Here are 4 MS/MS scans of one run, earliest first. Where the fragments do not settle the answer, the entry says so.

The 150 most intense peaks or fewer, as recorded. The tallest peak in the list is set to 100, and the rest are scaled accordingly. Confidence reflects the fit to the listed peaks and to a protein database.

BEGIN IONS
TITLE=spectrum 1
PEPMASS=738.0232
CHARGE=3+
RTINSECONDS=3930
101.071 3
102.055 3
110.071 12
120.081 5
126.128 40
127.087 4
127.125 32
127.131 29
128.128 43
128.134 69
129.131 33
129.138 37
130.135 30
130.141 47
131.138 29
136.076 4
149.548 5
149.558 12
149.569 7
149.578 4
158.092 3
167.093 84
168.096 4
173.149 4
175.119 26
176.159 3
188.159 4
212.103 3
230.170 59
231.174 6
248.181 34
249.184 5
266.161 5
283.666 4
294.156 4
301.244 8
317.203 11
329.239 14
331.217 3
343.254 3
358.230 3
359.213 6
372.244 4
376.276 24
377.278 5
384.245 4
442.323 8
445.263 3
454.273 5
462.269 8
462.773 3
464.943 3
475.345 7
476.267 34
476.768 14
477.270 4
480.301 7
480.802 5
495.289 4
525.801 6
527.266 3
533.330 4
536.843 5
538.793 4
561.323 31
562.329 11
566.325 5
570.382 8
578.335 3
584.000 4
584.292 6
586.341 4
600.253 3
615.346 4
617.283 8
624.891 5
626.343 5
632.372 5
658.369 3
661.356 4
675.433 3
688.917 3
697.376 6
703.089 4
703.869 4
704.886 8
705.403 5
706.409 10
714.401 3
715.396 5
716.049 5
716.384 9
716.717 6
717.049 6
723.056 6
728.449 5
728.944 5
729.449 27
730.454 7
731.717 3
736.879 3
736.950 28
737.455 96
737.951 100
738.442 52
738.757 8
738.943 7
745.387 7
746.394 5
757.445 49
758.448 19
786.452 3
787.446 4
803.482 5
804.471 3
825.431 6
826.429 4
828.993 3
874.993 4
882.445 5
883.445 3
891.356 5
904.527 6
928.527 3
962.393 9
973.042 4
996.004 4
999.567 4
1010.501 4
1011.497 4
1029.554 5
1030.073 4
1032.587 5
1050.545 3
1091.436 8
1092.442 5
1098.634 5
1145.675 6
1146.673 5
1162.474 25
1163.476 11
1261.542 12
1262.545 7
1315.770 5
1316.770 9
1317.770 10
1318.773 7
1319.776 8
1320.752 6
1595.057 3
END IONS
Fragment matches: 175.119 -> y1+; 617.283 -> y5+; 891.356 -> y7+; 962.393 -> y8+; 1091.436 -> y9+; 1162.474 -> y10+; 1261.542 -> y11+; 317.203 -> b1+; 561.323 -> b3+; 757.445 -> b5+; 476.267 -> b6++; 525.801 -> b7++; 661.356 -> b10++; 158.092 -> y1-NH3+; 600.253 -> y5-NH3+; 1032.587 -> b7-H2O+; 533.330 -> a3+; 729.449 -> a5+; 102.055 -> imm E; 110.071 -> imm H; 120.081 -> imm F; 230.170 -> whole tag; 126.128 -> reporter; 127.125 -> reporter; 127.131 -> reporter; 128.128 -> reporter; 128.134 -> reporter; 129.131 -> reporter; 129.138 -> reporter; 130.135 -> reporter; 130.141 -> reporter; 131.138 -> reporter; 231.174 -> whole tag 13C; 476.768 -> b6++ 13C; 477.270 -> b6++ 13C2; 562.329 -> b3+ 13C; 730.454 -> a5+ 13C; 758.448 -> b5+ 13C; 1092.442 -> y9+ 13C; 1163.476 -> y10+ 13C; 1262.545 -> y11+ 13C
Ranking:
1) [TMT6plex]-SPFPVH[Carbamidomethyl]VAEAC[Carbamidomethyl]NPNAC[Carbamidomethyl]R [75%]
2) other [25%]

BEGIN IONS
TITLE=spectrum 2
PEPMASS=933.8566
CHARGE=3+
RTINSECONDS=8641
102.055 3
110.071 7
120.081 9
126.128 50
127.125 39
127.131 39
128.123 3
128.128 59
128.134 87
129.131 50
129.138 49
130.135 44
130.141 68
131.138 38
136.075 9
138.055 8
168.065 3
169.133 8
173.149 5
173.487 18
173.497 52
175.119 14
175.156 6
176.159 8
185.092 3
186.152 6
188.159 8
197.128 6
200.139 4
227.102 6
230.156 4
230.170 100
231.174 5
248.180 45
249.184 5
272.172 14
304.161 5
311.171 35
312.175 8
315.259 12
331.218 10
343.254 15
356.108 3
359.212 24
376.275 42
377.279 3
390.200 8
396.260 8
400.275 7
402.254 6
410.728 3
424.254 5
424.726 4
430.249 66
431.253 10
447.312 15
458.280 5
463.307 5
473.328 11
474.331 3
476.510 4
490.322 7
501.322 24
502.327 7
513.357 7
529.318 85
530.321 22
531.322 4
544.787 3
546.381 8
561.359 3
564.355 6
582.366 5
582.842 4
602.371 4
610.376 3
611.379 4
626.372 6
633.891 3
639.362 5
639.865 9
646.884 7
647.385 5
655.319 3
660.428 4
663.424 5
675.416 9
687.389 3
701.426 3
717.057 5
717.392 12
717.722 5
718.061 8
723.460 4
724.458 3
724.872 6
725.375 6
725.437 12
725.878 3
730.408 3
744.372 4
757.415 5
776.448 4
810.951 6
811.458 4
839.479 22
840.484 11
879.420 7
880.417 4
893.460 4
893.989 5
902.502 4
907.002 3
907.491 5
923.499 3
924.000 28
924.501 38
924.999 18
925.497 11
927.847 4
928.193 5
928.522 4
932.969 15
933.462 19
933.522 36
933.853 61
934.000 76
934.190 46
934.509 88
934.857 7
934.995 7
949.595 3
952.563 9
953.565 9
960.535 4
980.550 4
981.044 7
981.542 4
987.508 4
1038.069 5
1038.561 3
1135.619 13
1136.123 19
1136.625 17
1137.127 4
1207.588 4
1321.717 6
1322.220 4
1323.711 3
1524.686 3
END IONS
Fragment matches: 376.275 -> y1+; 447.312 -> y2+; 546.381 -> y3+; 675.416 -> y4+; 582.366 -> y6++; 646.884 -> y7++; 810.951 -> y10++; 924.000 -> y12++; 980.550 -> y13++; 1135.619 -> y16++; 757.415 -> y16+++; 359.212 -> b1+; 430.249 -> b2+; 529.318 -> b3+; 626.372 -> b4+; 725.437 -> b5+; 839.479 -> b6+; 952.563 -> b7+; 331.218 -> a1+; 402.254 -> a2+; 501.322 -> a3+; 927.847 -> precursor-NH3+++; 933.522 -> precursor+++; 311.171 -> internal PVN; 424.254 -> internal PVNI; 102.055 -> imm E; 230.170 -> whole tag; 126.128 -> reporter; 127.125 -> reporter; 127.131 -> reporter; 128.123 -> reporter; 128.128 -> reporter; 128.134 -> reporter; 129.131 -> reporter; 129.138 -> reporter; 130.135 -> reporter; 130.141 -> reporter; 131.138 -> reporter; 231.174 -> whole tag 13C; 312.175 -> internal PVN 13C; 377.279 -> y1+ 13C; 431.253 -> b2+ 13C; 502.327 -> a3+ 13C; 530.321 -> b3+ 13C; 531.322 -> b3+ 13C2; 647.385 -> y7++ 13C; 811.458 -> y10++ 13C; 840.484 -> b6+ 13C; 924.501 -> y12++ 13C; 924.999 -> y12++ 13C2; 925.497 -> y12++ 13C3; 933.853 -> precursor+++ 13C; 934.190 -> precursor+++ 13C2; 953.565 -> b7+ 13C; 981.044 -> y13++ 13C; 981.542 -> y13++ 13C2; 1136.123 -> y16++ 13C; 1136.625 -> y16++ 13C2; 1137.127 -> y16++ 13C3
Ranking:
1) [TMT6plex]-EAVPVNIPEAQEEMK[TMT6plex]EVAK[TMT6plex] with an M+1 precursor [99%]

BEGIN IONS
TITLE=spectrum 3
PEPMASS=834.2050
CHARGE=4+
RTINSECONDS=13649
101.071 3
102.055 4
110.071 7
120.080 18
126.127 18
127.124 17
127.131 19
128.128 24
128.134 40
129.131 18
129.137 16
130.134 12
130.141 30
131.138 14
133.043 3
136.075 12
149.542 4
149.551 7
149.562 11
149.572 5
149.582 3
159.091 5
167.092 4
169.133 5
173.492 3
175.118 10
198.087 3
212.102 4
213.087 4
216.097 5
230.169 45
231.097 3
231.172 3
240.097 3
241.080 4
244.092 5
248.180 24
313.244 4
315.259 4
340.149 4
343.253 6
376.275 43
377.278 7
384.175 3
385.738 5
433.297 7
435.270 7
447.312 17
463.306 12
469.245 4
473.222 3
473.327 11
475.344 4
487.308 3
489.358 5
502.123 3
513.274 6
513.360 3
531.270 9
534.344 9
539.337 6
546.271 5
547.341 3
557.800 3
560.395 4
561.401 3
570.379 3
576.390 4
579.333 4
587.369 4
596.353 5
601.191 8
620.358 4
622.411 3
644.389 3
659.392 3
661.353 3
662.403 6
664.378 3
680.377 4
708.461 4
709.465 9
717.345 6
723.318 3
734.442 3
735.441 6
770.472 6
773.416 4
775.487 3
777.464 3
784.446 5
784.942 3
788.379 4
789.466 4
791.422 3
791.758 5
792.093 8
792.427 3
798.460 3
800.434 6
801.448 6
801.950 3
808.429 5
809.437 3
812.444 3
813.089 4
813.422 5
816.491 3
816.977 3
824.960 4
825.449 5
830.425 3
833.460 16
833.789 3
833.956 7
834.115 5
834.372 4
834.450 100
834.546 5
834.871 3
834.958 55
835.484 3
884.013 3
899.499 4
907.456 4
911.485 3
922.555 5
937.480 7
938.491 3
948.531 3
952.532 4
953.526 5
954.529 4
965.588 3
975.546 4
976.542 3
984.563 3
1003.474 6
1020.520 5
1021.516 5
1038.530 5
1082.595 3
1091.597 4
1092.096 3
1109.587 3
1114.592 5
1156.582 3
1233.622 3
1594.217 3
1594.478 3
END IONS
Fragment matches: 376.275 -> y1+; 447.312 -> y2+; 534.344 -> y3+; 662.403 -> y4+; 775.487 -> y5+; 922.555 -> y6+; 884.013 -> y11++; 948.531 -> y12++; 1091.597 -> y15++; 579.333 -> b3+; 680.377 -> b4+; 937.480 -> b6+; 1038.530 -> b7+; 644.389 -> y4-H2O+; 975.546 -> y13-NH3++; 1082.595 -> y15-H2O++; 1020.520 -> b7-H2O+; 833.956 -> precursor++++; 659.392 -> internal ETAK[TMT6plex]; 101.071 -> imm Q; 102.055 -> imm E; 120.080 -> imm F; 159.091 -> imm W; 230.169 -> whole tag; 126.127 -> reporter; 127.124 -> reporter; 127.131 -> reporter; 128.128 -> reporter; 128.134 -> reporter; 129.131 -> reporter; 129.137 -> reporter; 130.134 -> reporter; 130.141 -> reporter; 131.138 -> reporter; 231.172 -> whole tag 13C; 377.278 -> y1+ 13C; 938.491 -> b6+ 13C; 1021.516 -> b7-H2O+ 13C; 1092.096 -> y15++ 13C
Ranking:
1) [TMT6plex]-TFTTQETITNAETAK[TMT6plex]EWFLQSAK[TMT6plex] with an M+1 precursor [99%]

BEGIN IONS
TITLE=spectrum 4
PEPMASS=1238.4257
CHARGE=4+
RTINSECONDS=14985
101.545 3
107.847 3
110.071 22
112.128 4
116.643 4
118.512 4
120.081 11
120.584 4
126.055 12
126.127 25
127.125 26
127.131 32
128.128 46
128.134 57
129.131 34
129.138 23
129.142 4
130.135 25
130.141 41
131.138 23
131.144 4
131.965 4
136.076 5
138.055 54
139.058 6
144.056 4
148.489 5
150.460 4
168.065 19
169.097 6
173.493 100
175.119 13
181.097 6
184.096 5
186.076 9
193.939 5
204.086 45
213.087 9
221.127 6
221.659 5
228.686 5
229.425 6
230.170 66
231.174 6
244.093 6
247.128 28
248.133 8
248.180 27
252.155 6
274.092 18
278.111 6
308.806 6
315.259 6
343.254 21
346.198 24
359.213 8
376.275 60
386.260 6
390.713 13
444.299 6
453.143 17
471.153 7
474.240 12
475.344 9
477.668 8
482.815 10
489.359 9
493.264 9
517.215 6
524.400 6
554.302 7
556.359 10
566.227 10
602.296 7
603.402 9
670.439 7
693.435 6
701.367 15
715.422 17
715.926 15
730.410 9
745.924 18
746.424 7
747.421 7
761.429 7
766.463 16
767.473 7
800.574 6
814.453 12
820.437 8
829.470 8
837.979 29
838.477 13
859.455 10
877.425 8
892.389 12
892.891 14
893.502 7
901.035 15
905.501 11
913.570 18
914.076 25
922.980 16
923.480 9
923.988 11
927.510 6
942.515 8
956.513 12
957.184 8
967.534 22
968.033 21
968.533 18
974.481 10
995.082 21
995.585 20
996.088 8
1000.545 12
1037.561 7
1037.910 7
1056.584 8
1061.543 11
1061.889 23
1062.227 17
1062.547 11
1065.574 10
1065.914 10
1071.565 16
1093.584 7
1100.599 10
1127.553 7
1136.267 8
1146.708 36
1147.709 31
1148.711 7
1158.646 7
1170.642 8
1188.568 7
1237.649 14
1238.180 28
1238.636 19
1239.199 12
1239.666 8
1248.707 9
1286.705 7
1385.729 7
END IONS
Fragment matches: 376.275 -> y1+; 489.359 -> y2+; 603.402 -> y3+; 766.463 -> y4+; 1146.708 -> y8+; 1071.565 -> y23+++; 359.213 -> b1+; 474.240 -> b2+; 602.296 -> b3+; 701.367 -> b4+; 814.453 -> b5+; 942.515 -> b6+; 110.071 -> imm H; 120.081 -> imm F; 136.076 -> imm Y; 230.170 -> whole tag; 126.127 -> reporter; 127.125 -> reporter; 127.131 -> reporter; 128.128 -> reporter; 128.134 -> reporter; 129.131 -> reporter; 129.138 -> reporter; 129.142 -> reporter; 130.135 -> reporter; 130.141 -> reporter; 131.138 -> reporter; 131.144 -> reporter; 231.174 -> whole tag 13C; 1147.709 -> y8+ 13C; 1148.711 -> y8+ 13C2
Ranking:
1) [TMT6plex]-EDQVLQQNPPK[TMT6plex]FDK[TMT6plex]IEDM[Oxidation]AMLTFLHEPAVLYNLK[TMT6plex] with an M+3 precursor [35%]
2) [TMT6plex]-EDQVLQQNPPK[TMT6plex]FDK[TMT6plex]IEDMAM[Oxidation]LTFLHEPAVLYNLK[TMT6plex] with an M+3 precursor [35%]
3) [TMT6plex]-EDQVLQQNP[Oxidation]PK[TMT6plex]FDK[TMT6plex]IEDMAMLTFLHEPAVLYNLK[TMT6plex] with an M+3 precursor [5%]
4) [TMT6plex]-EDQVLQQNPP[Oxidation]K[TMT6plex]FDK[TMT6plex]IEDMAMLTFLHEPAVLYNLK[TMT6plex] with an M+3 precursor [5%]
5) other [20%]

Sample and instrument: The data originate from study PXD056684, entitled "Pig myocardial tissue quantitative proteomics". The sample originates from Sus scrofa domesticus. Sample details: strain: Large White; material: myocardial tissue. Protein cleavage by trypsin. Spectra were recorded on Orbitrap Fusion using HCD fragmentation.